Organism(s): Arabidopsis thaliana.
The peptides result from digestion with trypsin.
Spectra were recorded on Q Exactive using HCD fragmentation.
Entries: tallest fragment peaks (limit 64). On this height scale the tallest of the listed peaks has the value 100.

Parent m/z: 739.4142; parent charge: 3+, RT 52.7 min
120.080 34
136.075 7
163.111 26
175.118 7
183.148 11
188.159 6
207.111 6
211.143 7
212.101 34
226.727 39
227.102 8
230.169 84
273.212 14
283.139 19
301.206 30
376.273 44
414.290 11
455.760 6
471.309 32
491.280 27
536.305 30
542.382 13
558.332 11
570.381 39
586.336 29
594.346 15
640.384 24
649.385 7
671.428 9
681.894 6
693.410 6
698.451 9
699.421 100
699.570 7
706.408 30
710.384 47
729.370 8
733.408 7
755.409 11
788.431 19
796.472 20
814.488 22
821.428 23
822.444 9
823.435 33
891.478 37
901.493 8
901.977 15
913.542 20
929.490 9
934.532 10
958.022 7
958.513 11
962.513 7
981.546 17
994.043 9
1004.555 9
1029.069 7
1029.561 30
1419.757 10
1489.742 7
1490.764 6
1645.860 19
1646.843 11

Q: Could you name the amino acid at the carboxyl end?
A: K = lysine.

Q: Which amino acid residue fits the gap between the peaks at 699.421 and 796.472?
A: Measured gap 97.051 versus residue mass 97.053: a match to proline (P).

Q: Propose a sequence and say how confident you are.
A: (+229.16)-EGGLIPNAVAMLDGLC(+57.02)K(+229.16)
Posterior probability: 90%

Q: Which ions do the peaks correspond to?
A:
ion	m/z
whole tag	230.169
int. PNA	283.139
y1	376.273
y2	536.305
b4	586.336
y3	649.385
a5	671.428
b5	699.421
y4	706.408
precursor-H2O+++	733.408
b6	796.472
y5	821.428
y5 isotope	822.444
y16++	929.490
y6	934.532
b8	981.546

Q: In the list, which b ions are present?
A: b4, b5, b6 and b8.

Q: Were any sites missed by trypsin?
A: Zero missed sites.